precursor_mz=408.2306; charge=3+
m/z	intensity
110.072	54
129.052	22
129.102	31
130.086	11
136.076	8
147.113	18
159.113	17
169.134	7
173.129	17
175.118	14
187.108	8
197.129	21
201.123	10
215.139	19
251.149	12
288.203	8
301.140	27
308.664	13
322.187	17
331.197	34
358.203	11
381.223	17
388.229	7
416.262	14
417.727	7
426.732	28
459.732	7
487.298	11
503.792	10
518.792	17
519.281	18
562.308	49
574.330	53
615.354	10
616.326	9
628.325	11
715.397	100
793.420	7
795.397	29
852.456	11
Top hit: VSALHPVSTPSK (confident, 99%)
PTMs: none
Formula: C54H91N15O17
Intensity explained: 59%
Bond coverage: 7 of 11
Protein match: Dynein axonemal intermediate chain 7 (DNAI7, Q6TDU7)
Residues: 260-271
Observed mass: 1221.670 Da
Stretches of unproven order: A3-L4, P6-V7, S8-T9, P10-S11
What each peak is: {"imm. H": 110.072, "y1-H2O": 129.102, "y1-NH3": 130.086, "y1": 147.113, "a2": 159.113, "internal PV-CO": 169.134, "b2": 187.108, "internal PV": 197.129, "internal LH": 251.149, "internal ALH": 322.187, "y3": 331.197, "y7++": 358.203, "y8-H2O++": 417.727, "y8++": 426.732, "y10++": 518.792, "y5": 519.281, "y11++": 562.308, "y7": 715.397, "y8": 852.456}

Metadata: The sample was prepared from Homo sapiens. The fragments were produced by HCD.